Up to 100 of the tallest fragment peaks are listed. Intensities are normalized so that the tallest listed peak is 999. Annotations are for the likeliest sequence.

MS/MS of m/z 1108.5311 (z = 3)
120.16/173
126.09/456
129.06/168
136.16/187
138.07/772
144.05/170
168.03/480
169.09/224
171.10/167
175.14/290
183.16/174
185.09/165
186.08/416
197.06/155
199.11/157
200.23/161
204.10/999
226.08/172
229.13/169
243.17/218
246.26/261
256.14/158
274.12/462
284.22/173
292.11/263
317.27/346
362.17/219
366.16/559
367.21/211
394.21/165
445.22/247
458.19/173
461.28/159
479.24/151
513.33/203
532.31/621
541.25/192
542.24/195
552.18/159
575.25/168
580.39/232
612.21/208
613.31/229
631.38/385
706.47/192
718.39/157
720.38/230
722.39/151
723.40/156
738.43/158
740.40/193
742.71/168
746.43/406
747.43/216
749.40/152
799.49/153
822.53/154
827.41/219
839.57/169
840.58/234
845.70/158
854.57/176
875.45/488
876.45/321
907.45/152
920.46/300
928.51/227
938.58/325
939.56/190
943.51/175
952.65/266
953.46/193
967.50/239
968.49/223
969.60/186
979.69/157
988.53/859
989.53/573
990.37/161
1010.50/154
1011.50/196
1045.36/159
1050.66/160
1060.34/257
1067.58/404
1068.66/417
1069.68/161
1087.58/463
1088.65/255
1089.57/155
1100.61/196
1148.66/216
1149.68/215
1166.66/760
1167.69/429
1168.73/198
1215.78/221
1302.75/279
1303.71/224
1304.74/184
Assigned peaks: 175.14 y1 +R, 246.26 y2 +A, 317.27 y3 +A, 445.22 y4 +Q, 532.31 y5 +S, 631.38 y6 +V, 746.43 y7 +D, 875.45 y8 +E, 988.53 y9 +L, 1087.58 y10 +V, 1215.78 y11 +Q, 1302.75 y12 +S, 952.65 y18++, 199.11 b2 +TP, 580.39 b6, 738.43 b8 +SA, 1067.58 b11 +TVE, 1166.66 b12 +V, 1011.50 b20++, 229.13 y2-NH3, 720.38 b8-H2O, 1148.66 b12-H2O, 171.10 a2, 938.58 b10 or b19-H2O++, 120.16 immonium F, 747.43 y7 13C, 876.45 y8 13C, 989.53 y9 13C, 1088.65 y10 13C, 1167.69 b12 13C, 1303.71 y12 13C
Best candidate: TPQGPVSATVEVSS[+79.9663]PTGFAQSQVLEDVSQAAR
Assignment confidence: 0.75
Lower-ranked matches: TPQGPVSATVEVS[+79.9663]SPTGFAQSQVLEDVSQAAR [0.10]; TPQGPVSATVEVSSPTGFAQS[+79.9663]QVLEDVSQAAR [0.05]; TPQGPVSATVEVSSPT[+79.9663]GFAQSQVLEDVSQAAR [0.05]
Organism: Homo sapiens; Neutral mass: 3322.571 Da

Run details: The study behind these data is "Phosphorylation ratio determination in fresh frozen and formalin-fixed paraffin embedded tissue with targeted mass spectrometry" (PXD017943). The biological source of the sample is Homo sapiens. Conditions of this sample: material: fresh frozen brain tissue; clinical group: normal brain. The peptides were measured on Orbitrap Fusion Lumos. Low-resolution MS/MS; allow 0.5 m/z on fragment masses.